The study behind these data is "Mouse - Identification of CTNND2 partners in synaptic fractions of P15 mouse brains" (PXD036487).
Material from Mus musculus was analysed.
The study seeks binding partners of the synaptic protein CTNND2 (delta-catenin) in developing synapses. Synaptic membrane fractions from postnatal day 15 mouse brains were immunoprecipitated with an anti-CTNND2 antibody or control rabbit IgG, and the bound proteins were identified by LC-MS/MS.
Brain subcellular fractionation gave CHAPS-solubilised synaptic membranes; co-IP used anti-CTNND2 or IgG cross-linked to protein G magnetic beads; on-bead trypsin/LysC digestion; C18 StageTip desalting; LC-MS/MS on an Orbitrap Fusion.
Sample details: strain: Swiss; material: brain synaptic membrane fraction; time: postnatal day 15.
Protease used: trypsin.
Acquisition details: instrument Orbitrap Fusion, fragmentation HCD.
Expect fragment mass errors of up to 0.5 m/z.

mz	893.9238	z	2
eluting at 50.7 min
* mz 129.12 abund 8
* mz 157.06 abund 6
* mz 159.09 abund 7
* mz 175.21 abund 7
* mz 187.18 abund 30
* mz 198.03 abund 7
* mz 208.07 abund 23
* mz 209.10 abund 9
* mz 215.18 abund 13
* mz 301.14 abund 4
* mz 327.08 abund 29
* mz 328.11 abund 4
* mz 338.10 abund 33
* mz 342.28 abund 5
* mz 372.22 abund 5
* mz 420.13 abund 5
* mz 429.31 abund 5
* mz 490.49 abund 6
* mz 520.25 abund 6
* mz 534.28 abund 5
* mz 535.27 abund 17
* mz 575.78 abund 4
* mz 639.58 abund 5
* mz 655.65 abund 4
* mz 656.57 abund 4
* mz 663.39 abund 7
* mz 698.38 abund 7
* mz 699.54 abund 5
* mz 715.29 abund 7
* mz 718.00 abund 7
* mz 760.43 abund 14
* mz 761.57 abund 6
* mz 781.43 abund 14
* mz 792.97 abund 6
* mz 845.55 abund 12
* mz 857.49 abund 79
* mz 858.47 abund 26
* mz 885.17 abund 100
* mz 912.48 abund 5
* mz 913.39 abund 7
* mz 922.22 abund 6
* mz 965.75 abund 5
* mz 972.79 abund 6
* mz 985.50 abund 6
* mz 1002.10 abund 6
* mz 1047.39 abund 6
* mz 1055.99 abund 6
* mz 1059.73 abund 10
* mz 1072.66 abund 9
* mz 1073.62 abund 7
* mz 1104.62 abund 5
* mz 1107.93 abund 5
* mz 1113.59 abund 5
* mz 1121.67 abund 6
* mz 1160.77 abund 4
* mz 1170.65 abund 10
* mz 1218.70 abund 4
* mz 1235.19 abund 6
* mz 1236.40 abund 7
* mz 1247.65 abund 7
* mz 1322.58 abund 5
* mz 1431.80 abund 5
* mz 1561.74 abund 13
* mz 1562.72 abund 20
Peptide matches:
- QPPGGDYSQPPPLDYR | secure
Explained intensity: 57% | Cleavages seen: 8 of 15 | Neutral mass: 1785.833 Da | Order taken from the database: Q1-P2, P3-Y7, P12-D14
Identified fragments: [(157.06, "y1-H2O"), (175.21, "y1"), (208.07, "b2-H2O"), (338.10, "y2"), (420.13, "b5-NH3"), (534.28, "b6-H2O"), (535.27, "b6-NH3"), (663.39, "y5"), (698.38, "b7-NH3"), (715.29, "b7"), (760.43, "y6"), (761.57, "y6 M+1"), (781.43, "y14^2+"), (857.49, "y7"), (858.47, "y7 M+1"), (885.17, "precursor-H2O^2+"), (912.48, "b9-H2O"), (913.39, "b9-NH3"), (985.50, "y8"), (1072.66, "y9"), (1073.62, "y9 M+1"), (1218.70, "y10-NH3"), (1431.80, "b14-H2O"), (1561.74, "y14")]